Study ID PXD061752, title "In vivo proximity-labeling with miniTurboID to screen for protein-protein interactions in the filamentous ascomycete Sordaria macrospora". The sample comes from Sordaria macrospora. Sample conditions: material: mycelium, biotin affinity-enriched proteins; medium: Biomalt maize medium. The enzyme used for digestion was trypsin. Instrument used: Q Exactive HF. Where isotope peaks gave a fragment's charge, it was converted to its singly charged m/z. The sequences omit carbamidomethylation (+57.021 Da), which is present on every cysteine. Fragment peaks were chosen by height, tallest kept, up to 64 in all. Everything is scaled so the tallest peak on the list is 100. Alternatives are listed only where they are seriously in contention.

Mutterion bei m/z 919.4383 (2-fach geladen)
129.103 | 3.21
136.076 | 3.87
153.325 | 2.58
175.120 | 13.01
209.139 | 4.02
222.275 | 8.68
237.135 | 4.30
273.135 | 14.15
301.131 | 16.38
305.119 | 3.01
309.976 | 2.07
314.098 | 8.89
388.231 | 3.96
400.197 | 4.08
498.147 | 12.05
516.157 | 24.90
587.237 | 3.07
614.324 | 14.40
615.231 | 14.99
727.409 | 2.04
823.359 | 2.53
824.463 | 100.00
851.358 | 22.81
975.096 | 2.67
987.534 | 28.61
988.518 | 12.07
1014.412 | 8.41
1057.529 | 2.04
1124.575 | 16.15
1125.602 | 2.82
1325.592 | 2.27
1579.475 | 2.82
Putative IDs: {"[Gln->pyro-Glu]-QSDSDVVHYPLPENVR": "firm"}
PTMs: cyclisation to pyroglutamate on the N-terminus; Calculated monoisotopic mass: 1836.8642 Da; Error: -1.2 ppm; Bond coverage: 10 of 15; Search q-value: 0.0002; Order not shown by the fragments: Q1-D3, S4-D5, P12-E13, N14-V15
Annotated peaks: [(175.120, "y1"), (388.231, "y3"), (614.324, "y5"), (727.409, "y6"), (824.463, "y7"), (987.534, "y8"), (1124.575, "y9"), (314.098, "b3"), (516.157, "b5"), (615.231, "b6"), (851.358, "b8"), (1014.412, "b9"), (498.147, "b5-H2O"), (823.359, "a8"), (209.139, "VH-CO internal"), (237.135, "VH internal"), (273.135, "HY-CO internal"), (301.131, "HY internal"), (400.197, "VHY internal"), (136.076, "immonium Y")]